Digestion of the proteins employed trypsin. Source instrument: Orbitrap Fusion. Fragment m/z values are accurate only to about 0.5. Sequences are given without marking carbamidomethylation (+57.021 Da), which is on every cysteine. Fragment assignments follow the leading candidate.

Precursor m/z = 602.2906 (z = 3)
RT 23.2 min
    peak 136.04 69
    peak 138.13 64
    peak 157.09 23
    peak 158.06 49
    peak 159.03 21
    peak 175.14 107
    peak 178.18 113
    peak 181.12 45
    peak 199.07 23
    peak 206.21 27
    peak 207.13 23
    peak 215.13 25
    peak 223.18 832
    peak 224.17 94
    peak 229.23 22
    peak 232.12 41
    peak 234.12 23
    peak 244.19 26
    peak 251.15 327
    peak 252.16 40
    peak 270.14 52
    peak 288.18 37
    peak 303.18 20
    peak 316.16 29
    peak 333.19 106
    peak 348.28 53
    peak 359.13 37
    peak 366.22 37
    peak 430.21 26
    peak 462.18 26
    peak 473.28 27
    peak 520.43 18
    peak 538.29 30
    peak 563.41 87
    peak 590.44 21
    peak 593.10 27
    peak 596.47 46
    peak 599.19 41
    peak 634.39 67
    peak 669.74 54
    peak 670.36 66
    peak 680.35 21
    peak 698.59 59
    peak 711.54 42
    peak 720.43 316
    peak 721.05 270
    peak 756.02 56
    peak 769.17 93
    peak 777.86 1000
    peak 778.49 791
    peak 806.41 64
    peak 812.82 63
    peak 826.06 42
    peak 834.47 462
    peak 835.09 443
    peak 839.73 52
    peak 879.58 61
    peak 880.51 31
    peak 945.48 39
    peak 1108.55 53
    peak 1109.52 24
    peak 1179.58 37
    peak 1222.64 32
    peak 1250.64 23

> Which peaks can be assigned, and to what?
175.14 (y1) | 232.12 (y2) | 333.19 (y3) | 462.18 (y4) | 806.41 (y7) | 634.39 (y11++) | 669.74 (y12++) | 720.43 (y13++) | 777.86 (y14++) | 834.47 (y15++) | 251.15 (b2) | 366.22 (b3) | 538.29 (b5) | 680.35 (b7) | 157.09 (y1-H2O) | 215.13 (y2-NH3) | 945.48 (y8-NH3) | 1108.55 (y9-NH3) | 1179.58 (y10-NH3) | 1250.64 (y11-NH3) | 348.28 (b3-H2O) | 223.18 (a2) | 563.41 (y9++ or y5) | 769.17 (y14-H2O++ or y14-NH3++) | 136.04 (Y immonium) | 1109.52 (y9-NH3 iso1)

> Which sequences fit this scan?
HIDTAAAYRNETETGR (prob. 99%)

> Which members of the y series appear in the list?
y1, y2, y3, y4, y7, y11, y12, y13, y14 and y15.